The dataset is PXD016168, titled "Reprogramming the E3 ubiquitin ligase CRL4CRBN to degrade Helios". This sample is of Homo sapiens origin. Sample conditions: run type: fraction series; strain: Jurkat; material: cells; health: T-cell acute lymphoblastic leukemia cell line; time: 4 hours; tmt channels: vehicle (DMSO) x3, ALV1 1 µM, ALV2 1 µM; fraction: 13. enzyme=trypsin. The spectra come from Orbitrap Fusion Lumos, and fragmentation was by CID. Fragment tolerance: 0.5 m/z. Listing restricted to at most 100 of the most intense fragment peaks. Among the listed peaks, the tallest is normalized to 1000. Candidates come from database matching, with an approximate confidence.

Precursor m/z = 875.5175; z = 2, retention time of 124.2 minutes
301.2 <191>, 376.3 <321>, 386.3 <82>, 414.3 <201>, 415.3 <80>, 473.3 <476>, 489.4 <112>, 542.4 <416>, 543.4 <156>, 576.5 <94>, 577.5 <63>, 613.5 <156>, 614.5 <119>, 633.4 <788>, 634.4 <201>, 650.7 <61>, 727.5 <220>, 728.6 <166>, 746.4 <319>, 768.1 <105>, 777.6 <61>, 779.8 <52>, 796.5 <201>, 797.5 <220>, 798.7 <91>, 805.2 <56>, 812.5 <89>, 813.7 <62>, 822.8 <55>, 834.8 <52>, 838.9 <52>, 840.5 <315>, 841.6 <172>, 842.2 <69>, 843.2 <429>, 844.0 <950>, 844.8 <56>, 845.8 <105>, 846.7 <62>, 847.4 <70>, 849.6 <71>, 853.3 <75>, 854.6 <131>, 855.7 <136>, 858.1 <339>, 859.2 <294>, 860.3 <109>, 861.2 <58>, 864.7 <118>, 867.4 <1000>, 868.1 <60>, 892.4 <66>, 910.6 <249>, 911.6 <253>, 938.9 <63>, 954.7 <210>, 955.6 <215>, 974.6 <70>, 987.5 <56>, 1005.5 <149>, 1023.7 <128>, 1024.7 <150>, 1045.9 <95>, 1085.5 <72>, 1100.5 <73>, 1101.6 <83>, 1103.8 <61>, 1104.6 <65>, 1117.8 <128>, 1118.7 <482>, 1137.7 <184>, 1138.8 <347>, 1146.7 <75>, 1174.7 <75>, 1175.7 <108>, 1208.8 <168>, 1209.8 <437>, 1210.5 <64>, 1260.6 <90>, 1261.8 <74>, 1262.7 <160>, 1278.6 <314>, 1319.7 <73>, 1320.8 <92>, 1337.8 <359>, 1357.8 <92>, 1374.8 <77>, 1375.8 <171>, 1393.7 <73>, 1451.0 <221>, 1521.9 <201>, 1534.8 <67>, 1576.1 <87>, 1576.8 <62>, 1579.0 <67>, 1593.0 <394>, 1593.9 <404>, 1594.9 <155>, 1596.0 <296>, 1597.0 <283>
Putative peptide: [TMT6plex]-ALQANLNYGSLK[TMT6plex] 0.99
Chemical formula: C73[13C]8H134N18[15N]2O22
Error: +0.8 ppm
Intensity explained: 35%
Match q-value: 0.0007
Protein match: DENN domain-containing protein 4C (DENND4C, Q5VZ89)
Residues: 70-81
Species: Homo sapiens
Neutral mass: 1749.020 Da
Cleavage: one end was not made by the enzyme
Order not shown by the fragments: none
Annotation: 867.4 p-NH3^2 | 633.4 y4 | 542.4 b3 | 376.3 y1 | 840.5 b6 | 910.6 y6 | 727.5 b5 | 954.7 b7 | 414.3 b2 | 634.4 y4 iso1 | 796.5 y5 | 301.2 b1 | 1137.7 y8 | 841.6 b6 iso1 | 1208.8 y9 | 543.4 b3 iso1 | 613.5 b4 | 1023.7 y7 | 1117.8 b8 | 489.4 y2 | 576.5 y3 | 1357.8 b11-NH3 | 812.5 a6 | 386.3 a2 | 1374.8 b11 | 1146.7 a9 | 1174.7 b9 | 1100.5 b8-NH3 | 1319.7 y10-NH3